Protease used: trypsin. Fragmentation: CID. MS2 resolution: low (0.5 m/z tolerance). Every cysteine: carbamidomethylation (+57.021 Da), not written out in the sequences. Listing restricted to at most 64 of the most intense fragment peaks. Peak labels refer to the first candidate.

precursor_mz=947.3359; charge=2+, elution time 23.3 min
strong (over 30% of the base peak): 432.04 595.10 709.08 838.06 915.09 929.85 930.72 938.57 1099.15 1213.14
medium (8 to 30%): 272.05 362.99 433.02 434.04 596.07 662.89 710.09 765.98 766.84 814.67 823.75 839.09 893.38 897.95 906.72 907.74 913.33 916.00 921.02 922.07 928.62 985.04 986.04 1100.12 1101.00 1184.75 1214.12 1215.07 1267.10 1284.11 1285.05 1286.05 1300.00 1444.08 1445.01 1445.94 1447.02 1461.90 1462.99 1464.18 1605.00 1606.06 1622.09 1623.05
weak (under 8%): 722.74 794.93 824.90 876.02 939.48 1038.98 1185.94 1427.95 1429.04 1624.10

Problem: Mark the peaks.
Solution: y2 at 272.05, b3 at 362.99, y3 at 432.04, y3 M+1 at 433.02, y4 at 595.10, y4 M+1 at 596.07, b6-H2O at 662.89, y5 at 709.08, y5 M+1 at 710.09, y11^2 at 722.74, y12^2 at 765.98, b7 at 794.93, y13-H2O^2 at 814.67, y13^2 at 823.75, y6 at 838.06, y6 M+1 at 839.09, y7 at 985.04, y7 M+1 at 986.04, b9-NH3 at 1038.98, y8 at 1099.15, y8 M+1 at 1100.12, y9 at 1213.14, y9 M+1 at 1214.12, y10 at 1284.11, b12-H2O or y11 at 1444.08, b13 at 1622.09, b13 M+1 at 1623.05

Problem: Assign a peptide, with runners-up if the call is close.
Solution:
1. SCDSCANNM[Oxidation]ENYCPR 0.99

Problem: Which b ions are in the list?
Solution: b3, b7 and b13.